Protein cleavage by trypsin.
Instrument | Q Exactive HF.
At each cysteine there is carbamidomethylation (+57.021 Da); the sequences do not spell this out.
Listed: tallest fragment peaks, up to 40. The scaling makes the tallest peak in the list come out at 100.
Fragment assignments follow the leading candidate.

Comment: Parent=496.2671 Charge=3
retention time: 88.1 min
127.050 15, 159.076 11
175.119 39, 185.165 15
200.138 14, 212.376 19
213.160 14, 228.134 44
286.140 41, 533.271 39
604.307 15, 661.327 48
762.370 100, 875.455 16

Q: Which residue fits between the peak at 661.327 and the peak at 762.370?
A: The gap amounts to 101.043; the matching residue is threonine (T) at residue mass 101.048.

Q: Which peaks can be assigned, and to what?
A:
  175.119 y1 +R
  533.271 y4 +TQE
  604.307 y5 +A
  661.327 y6 +G
  762.370 y7 +T
  875.455 y8 +I
  286.140 b3 +GDL
  159.076 TG internal
  185.165 LV-CO internal
  200.138 VQ-CO internal
  213.160 LV internal
  228.134 VQ internal

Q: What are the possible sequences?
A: GDLVQVITGATQER
ID confidence: firm
Lower-ranked matches: none found